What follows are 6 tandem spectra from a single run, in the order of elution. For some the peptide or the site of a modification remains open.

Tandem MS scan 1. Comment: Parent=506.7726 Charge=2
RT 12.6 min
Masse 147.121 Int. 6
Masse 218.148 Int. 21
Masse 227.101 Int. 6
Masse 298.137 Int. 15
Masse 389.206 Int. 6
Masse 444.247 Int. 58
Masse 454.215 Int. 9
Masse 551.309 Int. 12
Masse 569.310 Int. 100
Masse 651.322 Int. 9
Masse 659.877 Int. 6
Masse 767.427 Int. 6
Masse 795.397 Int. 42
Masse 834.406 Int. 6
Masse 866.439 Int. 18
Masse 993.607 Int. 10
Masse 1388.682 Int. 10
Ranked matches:
- LRPSDPEAK (fairly confident, 90%)
Chemical formula: C43H73N13O15; Intensity explained: 72%; Observed mass: 1011.531 Da
Interpreted peaks: 218.148 is y2 | 389.206 is b7-H2O²⁺ | 444.247 is y4 | 569.310 is b5 | 795.397 is b7 | 866.439 is b8

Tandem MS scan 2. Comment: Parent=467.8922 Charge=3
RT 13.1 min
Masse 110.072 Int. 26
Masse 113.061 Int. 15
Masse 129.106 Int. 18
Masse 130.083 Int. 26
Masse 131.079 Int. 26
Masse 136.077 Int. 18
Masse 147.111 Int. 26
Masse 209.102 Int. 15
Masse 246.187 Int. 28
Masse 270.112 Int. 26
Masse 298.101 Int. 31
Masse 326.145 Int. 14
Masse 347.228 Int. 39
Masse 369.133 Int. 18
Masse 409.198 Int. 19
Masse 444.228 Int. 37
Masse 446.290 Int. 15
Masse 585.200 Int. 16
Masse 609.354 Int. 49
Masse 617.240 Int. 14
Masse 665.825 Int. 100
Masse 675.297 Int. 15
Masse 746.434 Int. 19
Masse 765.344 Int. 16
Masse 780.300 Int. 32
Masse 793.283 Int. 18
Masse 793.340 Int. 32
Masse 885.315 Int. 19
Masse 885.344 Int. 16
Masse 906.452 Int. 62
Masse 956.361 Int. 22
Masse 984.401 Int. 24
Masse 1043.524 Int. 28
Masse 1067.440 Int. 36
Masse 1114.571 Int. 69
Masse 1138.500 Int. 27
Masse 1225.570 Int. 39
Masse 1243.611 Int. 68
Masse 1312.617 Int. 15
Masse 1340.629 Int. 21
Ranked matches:
- ASEAHC[Carbamidomethyl]HYVTVK (confident, 99%)
Chemical formula: C60H92N18O19S; Intensity explained: 53%; Observed mass: 1400.655 Da
Interpreted peaks: 110.072 is imm H | 131.079 is a2 | 136.077 is imm Y | 147.111 is y1 | 209.102 is AH internal | 270.112 is b3-H2O | 347.228 is y3 | 369.133 is AHC[Carbamidomethyl] internal | 446.290 is y4 | 609.354 is y5 | 665.825 is y11²⁺ | 746.434 is y6 | 906.452 is y7 | 956.361 is b8 | 1043.524 is y8 | 1225.570 is y10-H2O | 1243.611 is y10 | 1312.617 is y11-H2O

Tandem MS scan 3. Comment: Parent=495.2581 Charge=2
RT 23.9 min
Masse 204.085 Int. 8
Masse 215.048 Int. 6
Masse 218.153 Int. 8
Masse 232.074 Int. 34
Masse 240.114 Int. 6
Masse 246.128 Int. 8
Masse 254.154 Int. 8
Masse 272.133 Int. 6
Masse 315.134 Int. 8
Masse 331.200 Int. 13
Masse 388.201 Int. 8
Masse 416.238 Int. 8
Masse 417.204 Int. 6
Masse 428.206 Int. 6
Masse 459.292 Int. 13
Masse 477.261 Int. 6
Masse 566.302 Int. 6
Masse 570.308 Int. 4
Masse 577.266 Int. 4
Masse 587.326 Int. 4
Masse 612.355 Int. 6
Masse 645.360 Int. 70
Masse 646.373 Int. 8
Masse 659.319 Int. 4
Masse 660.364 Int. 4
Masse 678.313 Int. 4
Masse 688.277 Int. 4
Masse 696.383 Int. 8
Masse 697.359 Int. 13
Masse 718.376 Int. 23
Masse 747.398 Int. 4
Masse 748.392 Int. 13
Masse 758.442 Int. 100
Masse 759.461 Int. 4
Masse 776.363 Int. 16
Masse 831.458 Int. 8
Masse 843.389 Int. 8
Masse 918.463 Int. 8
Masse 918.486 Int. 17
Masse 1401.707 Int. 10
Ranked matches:
- AC[Carbamidomethyl]LGEQLAK (confident, 99%)
Chemical formula: C41H72N12O14S; Intensity explained: 49%; Observed mass: 988.502 Da
Interpreted peaks: 218.153 is y2 | 232.074 is b2 | 459.292 is y4 | 645.360 is y6 | 758.442 is y7 | 843.389 is b8 | 918.463 is y8

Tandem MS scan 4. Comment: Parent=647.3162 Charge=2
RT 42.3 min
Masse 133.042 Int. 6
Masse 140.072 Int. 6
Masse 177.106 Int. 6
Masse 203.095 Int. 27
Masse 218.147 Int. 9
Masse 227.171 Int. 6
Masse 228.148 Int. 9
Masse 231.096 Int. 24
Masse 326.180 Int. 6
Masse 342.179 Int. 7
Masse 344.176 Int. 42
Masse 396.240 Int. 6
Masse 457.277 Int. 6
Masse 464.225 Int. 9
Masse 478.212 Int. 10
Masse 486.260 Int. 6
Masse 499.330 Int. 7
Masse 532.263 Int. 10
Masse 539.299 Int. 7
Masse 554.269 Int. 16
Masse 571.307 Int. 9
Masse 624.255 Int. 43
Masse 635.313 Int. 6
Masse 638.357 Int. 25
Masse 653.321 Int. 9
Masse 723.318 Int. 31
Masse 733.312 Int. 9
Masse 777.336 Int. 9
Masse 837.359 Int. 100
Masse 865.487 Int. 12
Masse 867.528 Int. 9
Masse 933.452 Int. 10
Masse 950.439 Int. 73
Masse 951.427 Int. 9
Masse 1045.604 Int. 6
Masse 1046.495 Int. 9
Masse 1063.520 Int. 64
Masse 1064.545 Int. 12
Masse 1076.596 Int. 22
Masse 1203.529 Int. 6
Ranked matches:
- TELLNVC[Carbamidomethyl]MDAK (confident, 99%)
Chemical formula: C53H92N14O19S2; Intensity explained: 61%; Observed mass: 1292.618 Da
Interpreted peaks: 133.042 is imm C(cam) | 218.147 is y2 | 231.096 is b2 | 344.176 is b3 | 464.225 is y4 | 532.263 is y9²⁺ | 571.307 is b5 | 624.255 is y5 | 723.318 is y6 | 837.359 is y7 | 950.439 is y8 | 1046.495 is y9-NH3 | 1063.520 is y9

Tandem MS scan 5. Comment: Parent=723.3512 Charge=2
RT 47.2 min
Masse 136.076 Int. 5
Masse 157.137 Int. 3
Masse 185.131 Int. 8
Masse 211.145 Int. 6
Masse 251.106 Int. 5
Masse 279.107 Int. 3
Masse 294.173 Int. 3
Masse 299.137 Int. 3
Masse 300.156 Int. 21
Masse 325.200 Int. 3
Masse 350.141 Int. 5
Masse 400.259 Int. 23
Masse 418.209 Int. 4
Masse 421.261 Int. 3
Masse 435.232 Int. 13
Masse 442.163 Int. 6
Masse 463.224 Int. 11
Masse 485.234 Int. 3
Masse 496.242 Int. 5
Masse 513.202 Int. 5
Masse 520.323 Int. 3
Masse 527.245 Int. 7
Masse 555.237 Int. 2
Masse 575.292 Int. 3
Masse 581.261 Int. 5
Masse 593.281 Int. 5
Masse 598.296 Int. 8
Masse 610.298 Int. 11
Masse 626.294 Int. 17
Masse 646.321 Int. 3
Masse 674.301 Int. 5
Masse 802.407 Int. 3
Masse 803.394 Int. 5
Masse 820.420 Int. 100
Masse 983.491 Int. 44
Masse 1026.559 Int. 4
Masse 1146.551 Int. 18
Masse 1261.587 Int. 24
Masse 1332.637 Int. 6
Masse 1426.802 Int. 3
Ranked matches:
- LADYYPINSDFK (fairly confident, 90%)
Chemical formula: C68H96N14O21; Intensity explained: 74%; Observed mass: 1444.688 Da
Interpreted peaks: 136.076 is imm Y | 157.137 is a2 | 185.131 is b2 | 211.145 is PI internal | 300.156 is b3 | 442.163 is DYY internal | 463.224 is b4 | 496.242 is y4 | 513.202 is ADYY internal | 598.296 is a5 | 610.298 is y5 | 626.294 is b5 | 802.407 is y7-H2O | 803.394 is y7-NH3 | 820.420 is y7 | 983.491 is y8 | 1146.551 is y9 | 1261.587 is y10 | 1332.637 is y11

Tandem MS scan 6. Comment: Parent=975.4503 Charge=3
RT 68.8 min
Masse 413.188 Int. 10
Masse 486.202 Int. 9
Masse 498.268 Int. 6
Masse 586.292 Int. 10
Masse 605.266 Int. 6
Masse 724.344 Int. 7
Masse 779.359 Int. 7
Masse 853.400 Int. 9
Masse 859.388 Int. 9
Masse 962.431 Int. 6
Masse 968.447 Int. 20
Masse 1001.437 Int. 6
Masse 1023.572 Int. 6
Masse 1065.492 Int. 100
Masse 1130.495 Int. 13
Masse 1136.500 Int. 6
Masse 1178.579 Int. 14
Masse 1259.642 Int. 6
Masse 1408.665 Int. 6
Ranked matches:
- SDEATPASLEPEADGYLLPDEVFSESR (tentative, 60%)
- other (tentative, 40%)
Observed mass: 2923.329 Da
Interpreted peaks: 853.400 is y7 | 968.447 is y8 | 1001.437 is b10 | 1065.492 is y9 | 1178.579 is y10

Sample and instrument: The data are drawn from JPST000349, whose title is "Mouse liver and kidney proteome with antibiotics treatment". The specimen is from Mus musculus. Protease used: trypsin. Tandem mass spectra were obtained on TripleTOF 5600.